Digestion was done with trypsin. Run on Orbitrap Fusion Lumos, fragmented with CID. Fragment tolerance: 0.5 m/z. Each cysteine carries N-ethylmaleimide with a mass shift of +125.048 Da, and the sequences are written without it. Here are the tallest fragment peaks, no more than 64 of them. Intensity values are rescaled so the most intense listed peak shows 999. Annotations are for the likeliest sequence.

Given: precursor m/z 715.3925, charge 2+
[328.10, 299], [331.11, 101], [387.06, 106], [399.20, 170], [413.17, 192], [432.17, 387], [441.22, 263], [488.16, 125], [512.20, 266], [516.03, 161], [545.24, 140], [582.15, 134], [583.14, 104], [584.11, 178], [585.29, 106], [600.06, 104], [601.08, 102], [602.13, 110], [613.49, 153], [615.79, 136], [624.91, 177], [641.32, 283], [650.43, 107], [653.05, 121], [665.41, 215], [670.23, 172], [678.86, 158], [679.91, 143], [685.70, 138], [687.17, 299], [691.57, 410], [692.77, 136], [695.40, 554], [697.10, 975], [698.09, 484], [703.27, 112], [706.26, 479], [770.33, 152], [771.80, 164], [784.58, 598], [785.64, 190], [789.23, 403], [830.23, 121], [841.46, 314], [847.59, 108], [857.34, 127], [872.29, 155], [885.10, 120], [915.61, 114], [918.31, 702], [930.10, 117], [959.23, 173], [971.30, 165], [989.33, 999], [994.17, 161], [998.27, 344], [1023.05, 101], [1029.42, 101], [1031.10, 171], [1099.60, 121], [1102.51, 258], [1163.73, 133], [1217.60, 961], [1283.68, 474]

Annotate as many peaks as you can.
331.11 y_3 +AIK, 432.17 y_4 +T, 545.24 y_5 +I, 789.23 y_7 +DE, 918.31 y_8 +E, 989.33 y_9 +A, 1102.51 y_10 +I, 1217.60 y_11 +D, 328.10 b_3 +VID, 441.22 b_4 +I, 512.20 b_5 +A, 641.32 b_6 +E, 998.27 b_9 +DEI, 1099.60 b_10 +T, 1283.68 b_12 +AI, 413.17 a_4, 706.26 parent-H2O^2+

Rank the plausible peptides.
1. VIDIAEDEITAIK | firm, 99%